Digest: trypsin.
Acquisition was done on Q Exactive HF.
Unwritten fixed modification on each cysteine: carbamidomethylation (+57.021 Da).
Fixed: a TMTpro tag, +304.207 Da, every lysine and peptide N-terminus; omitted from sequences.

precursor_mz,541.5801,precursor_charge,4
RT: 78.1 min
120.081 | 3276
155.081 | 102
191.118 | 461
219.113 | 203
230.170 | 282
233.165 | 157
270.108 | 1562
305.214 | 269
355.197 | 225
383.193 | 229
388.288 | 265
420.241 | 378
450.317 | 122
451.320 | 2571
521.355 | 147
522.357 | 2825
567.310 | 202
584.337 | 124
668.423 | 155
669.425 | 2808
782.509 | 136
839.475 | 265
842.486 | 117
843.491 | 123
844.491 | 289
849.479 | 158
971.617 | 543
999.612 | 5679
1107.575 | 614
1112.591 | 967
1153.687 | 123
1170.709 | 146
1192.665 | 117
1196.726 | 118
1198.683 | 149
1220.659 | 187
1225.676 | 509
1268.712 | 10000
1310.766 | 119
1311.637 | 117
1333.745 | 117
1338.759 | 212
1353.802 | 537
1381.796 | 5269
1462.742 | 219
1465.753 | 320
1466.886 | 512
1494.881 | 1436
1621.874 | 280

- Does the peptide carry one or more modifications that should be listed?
  Negative.

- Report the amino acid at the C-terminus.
  Lysine, K.

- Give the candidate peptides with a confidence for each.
  DFKPGDLIFAK (near certain)

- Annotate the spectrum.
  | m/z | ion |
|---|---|
| 120.081 | F immonium |
| 155.081 | int(PG) |
| 191.118 | int(FA-CO) |
| 219.113 | int(FA) |
| 270.108 | int(PGD) |
| 305.214 | whole tag |
| 383.193 | int(PGDL) |
| 420.241 | b1 |
| 451.320 | y1 |
| 522.357 | y2 |
| 567.310 | b2 |
| 669.425 | y3 |
| 782.509 | y4 |
| 971.617 | a3 |
| 999.612 | b3 |
| 1153.687 | b5 |
| 1268.712 | b6 |
| 1353.802 | a7 |
| 1381.796 | b7 |
| 1466.886 | a8 |
| 1494.881 | b8 |